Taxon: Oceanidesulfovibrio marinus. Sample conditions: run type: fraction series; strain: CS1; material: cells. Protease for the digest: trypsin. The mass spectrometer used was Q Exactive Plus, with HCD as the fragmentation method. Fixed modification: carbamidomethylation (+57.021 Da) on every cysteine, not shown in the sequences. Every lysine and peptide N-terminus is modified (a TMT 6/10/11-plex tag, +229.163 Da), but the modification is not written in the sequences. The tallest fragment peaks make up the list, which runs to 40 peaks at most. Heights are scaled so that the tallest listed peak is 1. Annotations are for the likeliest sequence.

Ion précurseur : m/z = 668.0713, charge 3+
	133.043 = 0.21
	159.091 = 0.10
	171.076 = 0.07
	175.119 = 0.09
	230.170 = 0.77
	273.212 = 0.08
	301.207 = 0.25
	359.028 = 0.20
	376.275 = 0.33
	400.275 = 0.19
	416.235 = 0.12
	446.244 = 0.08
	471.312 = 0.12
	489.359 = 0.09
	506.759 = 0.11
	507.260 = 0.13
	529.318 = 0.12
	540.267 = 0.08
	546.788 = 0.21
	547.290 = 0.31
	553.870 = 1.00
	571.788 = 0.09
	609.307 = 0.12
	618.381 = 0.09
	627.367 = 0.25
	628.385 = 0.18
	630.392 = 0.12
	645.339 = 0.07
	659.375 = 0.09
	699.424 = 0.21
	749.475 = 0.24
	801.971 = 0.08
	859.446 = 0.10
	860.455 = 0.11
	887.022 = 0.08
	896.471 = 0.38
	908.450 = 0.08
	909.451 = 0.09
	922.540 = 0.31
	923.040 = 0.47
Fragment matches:
y(1): 376.275
y(2): 489.359
y(4): 749.475
y(5)²⁺: 553.870
y(9)²⁺: 801.971
b(1): 301.207
b(2): 400.275
b(3): 471.312
b(4): 618.381
b(6): 896.471
b(7)²⁺: 627.367
a(1): 273.212
tag ion: 230.170
Suggested sequence: AVAFYDKPYLK
Confidence in the match: 99%
Next best: -
Theoretical neutral mass: 2001.1908 Da
Mass error: +0.6 ppm
Share of listed intensity explained: 50%
Bond coverage: 8 of 10
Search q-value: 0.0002
Neutral mass: 2001.192 Da
Order not fixed by the main ion series: Y5-D6, P8-Y9